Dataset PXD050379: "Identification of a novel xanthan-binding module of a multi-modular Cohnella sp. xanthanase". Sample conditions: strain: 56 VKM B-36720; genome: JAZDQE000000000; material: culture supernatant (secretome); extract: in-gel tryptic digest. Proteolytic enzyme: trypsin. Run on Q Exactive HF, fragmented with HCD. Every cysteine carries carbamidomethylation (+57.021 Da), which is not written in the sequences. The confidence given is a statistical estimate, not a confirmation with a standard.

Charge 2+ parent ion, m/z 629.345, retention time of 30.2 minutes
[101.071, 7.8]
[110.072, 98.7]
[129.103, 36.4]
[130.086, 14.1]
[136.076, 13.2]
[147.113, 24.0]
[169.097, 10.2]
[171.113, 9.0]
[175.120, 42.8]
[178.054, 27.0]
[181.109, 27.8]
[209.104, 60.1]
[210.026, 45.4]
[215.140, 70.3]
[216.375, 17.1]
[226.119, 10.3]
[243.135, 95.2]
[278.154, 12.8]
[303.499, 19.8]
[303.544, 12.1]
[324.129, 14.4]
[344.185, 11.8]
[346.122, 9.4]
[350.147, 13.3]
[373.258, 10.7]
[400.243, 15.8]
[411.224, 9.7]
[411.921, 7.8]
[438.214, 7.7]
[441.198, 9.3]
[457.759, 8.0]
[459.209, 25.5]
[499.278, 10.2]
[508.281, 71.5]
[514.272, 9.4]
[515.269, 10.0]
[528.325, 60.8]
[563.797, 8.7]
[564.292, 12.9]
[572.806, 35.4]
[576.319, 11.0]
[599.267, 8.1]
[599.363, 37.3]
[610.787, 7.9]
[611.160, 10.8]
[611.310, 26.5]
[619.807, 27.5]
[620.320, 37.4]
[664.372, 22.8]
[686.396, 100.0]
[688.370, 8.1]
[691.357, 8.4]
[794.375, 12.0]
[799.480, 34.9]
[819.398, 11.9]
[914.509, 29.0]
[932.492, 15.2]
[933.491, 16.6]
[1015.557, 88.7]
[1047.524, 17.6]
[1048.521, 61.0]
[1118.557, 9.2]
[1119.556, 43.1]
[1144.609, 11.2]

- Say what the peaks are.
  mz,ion
686.396,y6
243.135,b2
1015.557,y9
508.281,y9++
215.140,a2
528.325,y4
175.120,y1
599.363,y5
572.806,y10++
799.480,y7
914.509,y8
459.209,b4
400.243,y7++
564.292,y10-NH3++
344.185,b3
1144.609,y10
226.119,internal-PQ
499.278,y9-H2O++
169.097,internal-AP
441.198,b4-H2O
563.797,y10-H2O++
457.759,y8++
101.071,imm(Q)

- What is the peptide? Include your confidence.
  IETDLSAPQKR
Assignment confidence: high, 99%

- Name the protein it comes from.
  Small ribosomal subunit protein uS12 (rpsL, A0ABT6T978, Cohnella hashimotonis), residues 34 to 44.

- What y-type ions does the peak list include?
  y1, y4, y5, y6, y7, y8, y9 and y10.